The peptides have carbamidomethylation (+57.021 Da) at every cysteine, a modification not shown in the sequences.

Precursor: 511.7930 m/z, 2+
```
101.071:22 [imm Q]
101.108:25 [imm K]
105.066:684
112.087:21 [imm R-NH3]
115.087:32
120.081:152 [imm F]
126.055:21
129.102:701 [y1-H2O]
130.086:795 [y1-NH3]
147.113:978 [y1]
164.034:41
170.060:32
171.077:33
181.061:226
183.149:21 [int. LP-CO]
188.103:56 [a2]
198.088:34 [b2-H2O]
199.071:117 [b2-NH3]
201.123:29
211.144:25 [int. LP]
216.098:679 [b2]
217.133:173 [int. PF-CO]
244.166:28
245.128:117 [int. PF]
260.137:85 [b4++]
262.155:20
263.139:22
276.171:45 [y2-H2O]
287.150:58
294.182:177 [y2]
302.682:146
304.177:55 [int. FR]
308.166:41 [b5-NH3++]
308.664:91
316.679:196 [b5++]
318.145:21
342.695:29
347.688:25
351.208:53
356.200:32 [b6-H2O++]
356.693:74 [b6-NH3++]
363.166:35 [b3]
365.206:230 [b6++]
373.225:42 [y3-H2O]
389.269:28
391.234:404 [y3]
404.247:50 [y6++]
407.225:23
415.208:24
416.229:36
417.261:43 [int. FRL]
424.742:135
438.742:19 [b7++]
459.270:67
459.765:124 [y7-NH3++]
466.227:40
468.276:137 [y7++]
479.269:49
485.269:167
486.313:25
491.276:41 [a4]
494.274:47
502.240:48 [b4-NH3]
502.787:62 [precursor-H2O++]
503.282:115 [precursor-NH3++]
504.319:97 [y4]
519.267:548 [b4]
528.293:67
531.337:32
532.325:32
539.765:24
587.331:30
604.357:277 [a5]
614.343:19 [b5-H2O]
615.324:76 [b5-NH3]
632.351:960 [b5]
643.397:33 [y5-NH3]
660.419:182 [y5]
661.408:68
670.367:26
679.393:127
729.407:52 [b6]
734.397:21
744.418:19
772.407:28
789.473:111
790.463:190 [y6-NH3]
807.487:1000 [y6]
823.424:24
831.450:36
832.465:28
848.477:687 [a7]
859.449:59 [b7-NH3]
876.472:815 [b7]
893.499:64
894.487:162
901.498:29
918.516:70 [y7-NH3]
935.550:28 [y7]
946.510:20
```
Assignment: SQFRLPFK (secure)
Mods: none; Formula: C49H75N13O11; Precursor mass error: +0.5 ppm; Intensity explained: 78%; Backbone bonds with an ion: 7 of 7; Protein: NADPH--cytochrome P450 reductase (POR, P16435); Measured neutral mass: 1021.571 Da

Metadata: Sample organism: Homo sapiens. Conditions of this sample: method: Q Exactive, LC-MS/MS. Digestion: trypsin. Peptide fragmentation: HCD.